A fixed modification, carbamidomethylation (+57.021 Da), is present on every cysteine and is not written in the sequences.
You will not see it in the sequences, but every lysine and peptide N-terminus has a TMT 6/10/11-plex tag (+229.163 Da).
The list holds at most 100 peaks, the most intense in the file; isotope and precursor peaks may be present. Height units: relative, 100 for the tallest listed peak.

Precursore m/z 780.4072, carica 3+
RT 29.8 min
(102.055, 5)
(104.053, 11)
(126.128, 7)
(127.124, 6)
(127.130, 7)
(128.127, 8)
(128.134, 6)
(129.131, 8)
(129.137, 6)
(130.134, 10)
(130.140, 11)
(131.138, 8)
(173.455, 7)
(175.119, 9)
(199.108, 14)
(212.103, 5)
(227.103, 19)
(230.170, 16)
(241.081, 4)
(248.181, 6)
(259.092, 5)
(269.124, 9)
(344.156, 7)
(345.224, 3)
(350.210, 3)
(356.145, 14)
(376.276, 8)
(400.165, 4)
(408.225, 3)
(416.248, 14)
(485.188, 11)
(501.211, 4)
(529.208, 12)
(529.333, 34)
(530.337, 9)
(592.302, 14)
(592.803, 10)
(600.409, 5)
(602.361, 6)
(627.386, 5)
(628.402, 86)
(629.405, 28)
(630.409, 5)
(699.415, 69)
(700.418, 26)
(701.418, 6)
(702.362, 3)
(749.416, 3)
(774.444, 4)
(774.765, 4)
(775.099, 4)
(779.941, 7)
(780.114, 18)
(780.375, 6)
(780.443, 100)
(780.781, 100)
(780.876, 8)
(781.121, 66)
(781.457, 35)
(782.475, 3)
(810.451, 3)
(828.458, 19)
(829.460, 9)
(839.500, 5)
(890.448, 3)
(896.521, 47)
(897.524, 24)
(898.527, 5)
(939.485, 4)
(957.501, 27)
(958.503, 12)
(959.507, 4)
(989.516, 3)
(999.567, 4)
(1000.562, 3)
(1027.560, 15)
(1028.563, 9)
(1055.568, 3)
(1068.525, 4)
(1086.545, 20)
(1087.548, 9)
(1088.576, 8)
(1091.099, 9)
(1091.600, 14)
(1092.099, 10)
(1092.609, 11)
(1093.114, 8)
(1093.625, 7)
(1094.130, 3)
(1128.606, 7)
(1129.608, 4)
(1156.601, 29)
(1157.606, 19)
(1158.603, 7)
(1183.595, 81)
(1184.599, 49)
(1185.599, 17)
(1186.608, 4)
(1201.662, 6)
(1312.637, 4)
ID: WIVPGGGMEPEEEPSVAAVR - very likely
Modified residues: only the fixed ones
Chemical formula: C101[13C]4H164N25[15N]O32S
Monoisotopic mass: 2338.1830 Da
Precursor error: +7.2 ppm
Bonds covered: 15 of 19
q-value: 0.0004
Protein: Diphosphoinositol polyphosphate phosphohydrolase 1 (NUDT3, O95989)
Protein positions: 46-65
Species: Homo sapiens
Observed mass: 2338.200 Da
Residues the ladder does not order: P4-G5, S15-A17, A18-V19
Ion assignments: 175.119 -> y1 | 345.224 -> y3 | 602.361 -> y6 | 699.415 -> y7 | 350.210 -> y7(2+) | 828.458 -> y8 | 957.501 -> y9 | 1086.545 -> y10 | 1183.595 -> y11 | 592.302 -> y11(2+) | 1312.637 -> y12 | 416.248 -> b1 | 529.333 -> b2 | 628.402 -> b3 | 782.475 -> b5 | 839.500 -> b6 | 896.521 -> b7 | 1027.560 -> b8 | 1156.601 -> b9 | 810.451 -> y8-H2O | 939.485 -> y9-H2O | 1068.525 -> y10-H2O | 600.409 -> a3 | 999.567 -> a8 | 1128.606 -> a9 | 199.108 -> internal EP-CO | 212.103 -> internal PGG | 227.103 -> internal EP | 241.081 -> internal EE-H2O | 259.092 -> internal EE | 269.124 -> internal PGGG | 356.145 -> internal EPE | 400.165 -> internal PGGGM | 485.188 -> internal EPEE | 529.208 -> internal PGGGME | 102.055 -> Imm-E | 104.053 -> Imm-M | 230.170 -> tag ion | 126.128 -> tag reporter | 127.124 -> tag reporter | 127.130 -> tag reporter | 128.127 -> tag reporter | 128.134 -> tag reporter | 129.131 -> tag reporter | 129.137 -> tag reporter | 130.134 -> tag reporter | 130.140 -> tag reporter | 131.138 -> tag reporter | 530.337 -> b2 M+1 | 592.803 -> y11(2+) M+1 | 629.405 -> b3 M+1 | 630.409 -> b3 M+2 | 700.418 -> y7 M+1 | 701.418 -> y7 M+2 | 829.460 -> y8 M+1 | 897.524 -> b7 M+1 | 898.527 -> b7 M+2 | 958.503 -> y9 M+1 | 959.507 -> y9 M+2 | 1000.562 -> a8 M+1 | 1028.563 -> b8 M+1 | 1087.548 -> y10 M+1 | 1129.608 -> a9 M+1 | 1157.606 -> b9 M+1 | 1158.603 -> b9 M+2 | 1184.599 -> y11 M+1 | 1185.599 -> y11 M+2 | 1186.608 -> y11 M+3

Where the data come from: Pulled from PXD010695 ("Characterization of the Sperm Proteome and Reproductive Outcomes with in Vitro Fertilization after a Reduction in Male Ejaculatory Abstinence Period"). This one is from Homo sapiens. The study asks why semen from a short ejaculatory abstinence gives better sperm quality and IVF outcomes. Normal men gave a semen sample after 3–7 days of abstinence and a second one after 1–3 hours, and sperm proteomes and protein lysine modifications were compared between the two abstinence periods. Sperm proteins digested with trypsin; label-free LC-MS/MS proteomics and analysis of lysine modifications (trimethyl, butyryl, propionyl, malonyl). Sample details: material: sperm from semen; clinical group: normal. Protease: trypsin. Instrument: Orbitrap Fusion, HCD.